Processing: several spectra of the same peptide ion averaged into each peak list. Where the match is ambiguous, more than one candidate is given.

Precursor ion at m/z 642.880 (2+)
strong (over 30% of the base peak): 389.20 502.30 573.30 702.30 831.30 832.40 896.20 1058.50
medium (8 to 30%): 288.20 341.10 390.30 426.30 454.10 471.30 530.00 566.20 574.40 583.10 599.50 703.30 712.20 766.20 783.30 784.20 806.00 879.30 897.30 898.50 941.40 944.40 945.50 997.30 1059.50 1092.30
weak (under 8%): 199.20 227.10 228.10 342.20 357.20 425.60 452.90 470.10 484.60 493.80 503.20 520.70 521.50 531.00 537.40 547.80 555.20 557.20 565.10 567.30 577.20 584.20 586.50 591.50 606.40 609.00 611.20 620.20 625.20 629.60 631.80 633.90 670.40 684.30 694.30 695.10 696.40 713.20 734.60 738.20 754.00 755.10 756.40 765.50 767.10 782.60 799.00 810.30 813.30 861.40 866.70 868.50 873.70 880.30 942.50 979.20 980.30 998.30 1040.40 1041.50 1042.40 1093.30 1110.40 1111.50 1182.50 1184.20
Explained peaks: y2 +LR = 288.20; y3 +T = 389.20; y4 +I = 502.30; y5 +A = 573.30; y6 +E = 702.30; y7 +E = 831.30; y8 +L = 944.40; y9 +N = 1058.50; y9 2+ = 530.00; b2 +LL = 227.10; b3 +N = 341.10; b4 +L = 454.10; b5 +E = 583.10; b6 +E = 712.20; b7 +A = 783.30; b9 +IT = 997.30; y7-H2O = 813.30; y9-H2O = 1040.40; y9-NH3 = 1041.50; b5-NH3 = 566.20; b6-H2O = 694.30; b7-NH3 = 766.20; b8-NH3 = 879.30; a4 = 426.30; y3 M+1 = 390.30; y4 M+1 = 503.20; b5-NH3 M+1 = 567.30; y5 M+1 = 574.40; b5 M+1 = 584.20; y6 M+1 = 703.30; b6 M+1 = 713.20; b7-NH3 M+1 = 767.10; b7 M+1 = 784.20; y7 M+1 = 832.40; b8-NH3 M+1 = 880.30; y8 M+1 = 945.50; b9 M+1 = 998.30; y9-NH3 M+1 = 1042.40; y9 M+1 = 1059.50
Best match: LLNLEEAITLR
Chance of being right: 99%
Modifications: none; Molecular formula: C57H101N15O18; Bond coverage: 8 of 10; Protein's organism: Escherichia coli; Residues the ladder does not order: L10-R11

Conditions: The material is from Escherichia coli. Fragmentation technique: CID. Fragment masses are of low resolution, good to about 0.5 m/z.